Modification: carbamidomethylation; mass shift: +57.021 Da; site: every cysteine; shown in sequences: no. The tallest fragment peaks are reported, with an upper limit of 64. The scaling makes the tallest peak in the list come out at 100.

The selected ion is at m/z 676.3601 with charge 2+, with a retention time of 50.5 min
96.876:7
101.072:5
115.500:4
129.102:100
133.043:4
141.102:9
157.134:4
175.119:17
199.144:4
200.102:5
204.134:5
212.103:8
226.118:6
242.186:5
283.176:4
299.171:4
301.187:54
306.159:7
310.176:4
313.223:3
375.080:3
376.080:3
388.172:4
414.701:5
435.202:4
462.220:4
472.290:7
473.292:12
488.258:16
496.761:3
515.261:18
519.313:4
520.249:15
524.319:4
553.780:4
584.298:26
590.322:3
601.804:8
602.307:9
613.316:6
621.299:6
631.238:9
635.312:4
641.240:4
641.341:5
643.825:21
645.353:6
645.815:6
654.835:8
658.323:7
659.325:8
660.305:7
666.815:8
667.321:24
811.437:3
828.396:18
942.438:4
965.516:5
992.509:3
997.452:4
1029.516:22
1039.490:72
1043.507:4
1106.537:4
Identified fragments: 1039.49: y10 | 584.30: y11 2+ | 828.40: y8 | 175.12: y1 | 488.26: y4 | 520.25: y10 2+ | 660.31: y6 | 226.12: internal PAG | 101.07: imm. Q | 414.70: y8 2+ | 942.44: y9 | 524.32: b5 | 157.13: a2 | 313.22: b3
Peptide call: ALKPNPAGN[Deamidated]ANQR
P(correct): 90%
Alternatives: nothing close
Formula: C56H94N20O19
Mass error: +3.9 ppm
Share of listed intensity explained: 30%
Bond coverage: 7 of 12
Neutral mass: 1350.706 Da
Order taken from the database: A1-L2, P6-A7, G8-N9, A10-Q12

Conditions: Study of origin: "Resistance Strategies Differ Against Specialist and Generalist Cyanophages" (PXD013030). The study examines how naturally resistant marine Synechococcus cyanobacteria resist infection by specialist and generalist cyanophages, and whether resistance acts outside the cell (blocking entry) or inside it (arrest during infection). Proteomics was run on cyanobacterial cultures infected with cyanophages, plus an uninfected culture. Digest: trypsin. The spectra come from Q Exactive, and fragmentation was by HCD.